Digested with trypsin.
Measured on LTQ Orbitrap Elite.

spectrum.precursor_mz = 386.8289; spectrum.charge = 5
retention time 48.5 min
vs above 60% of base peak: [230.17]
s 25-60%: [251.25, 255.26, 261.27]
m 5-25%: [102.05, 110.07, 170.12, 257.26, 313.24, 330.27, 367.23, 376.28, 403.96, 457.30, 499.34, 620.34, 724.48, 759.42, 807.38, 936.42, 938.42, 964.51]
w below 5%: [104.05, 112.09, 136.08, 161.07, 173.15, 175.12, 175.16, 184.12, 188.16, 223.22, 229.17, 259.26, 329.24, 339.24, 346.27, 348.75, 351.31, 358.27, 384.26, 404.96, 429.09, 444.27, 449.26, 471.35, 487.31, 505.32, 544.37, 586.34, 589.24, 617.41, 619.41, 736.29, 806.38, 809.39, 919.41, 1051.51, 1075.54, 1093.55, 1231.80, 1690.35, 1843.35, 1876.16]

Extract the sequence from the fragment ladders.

The neutral mass calculated from the precursor m/z 386.8289 and charge 5+ is 1929.108 Da.

y ions: C-terminus first, starting mass water plus a proton (19.018):
y1 376.28: +357.26 = K(+229.16)
y2 505.32: +129.04 = E
y3 620.34: +115.02 = D
y? 964.51: +344.17 = an unresolved gap
y? 1093.55: +129.04 = E
Delta mass, final y ion to intact peptide (MH+): 836.57 = an unresolved gap

From a start of one proton (1.007), the b ions read from the N-terminal end:
b1 367.23: +366.22 = H with the terminal +229.16
b2 724.48: +357.25 = K(+229.16)

The complement of y 1093.55 lies 113.09 from b 724.48: L/I

That gives [TMT6plex]-HK[TMT6plex]LE<344.17>DEK[TMT6plex]; these steps do not settle the rest. Mass does not tell L from I, so L stands for either.

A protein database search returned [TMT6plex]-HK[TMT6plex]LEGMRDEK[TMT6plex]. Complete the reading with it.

344.17: GMR, 344.163 by calculation
Whole peptide: calculated 1929.107 Da, measured 1929.108.

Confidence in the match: 0.99
Matched peaks:
m/z 376.28: y1 +K[TMT6plex]
m/z 505.32: y2 +E
m/z 620.34: y3 +D
m/z 964.51: y6 +GMR
m/z 1093.55: y7 +E
m/z 367.23: b1 +[TMT6plex]-H
m/z 184.12: b1++
m/z 724.48: b2 +K[TMT6plex]
m/z 358.27: y1-H2O
m/z 487.31: y2-H2O
m/z 759.42: y4-NH3
m/z 1075.54: y7-H2O
m/z 339.24: a1
m/z 102.05: imm. E
m/z 104.05: imm. M
m/z 110.07: imm. H
m/z 112.09: imm. R-NH3
m/z 230.17: intact tag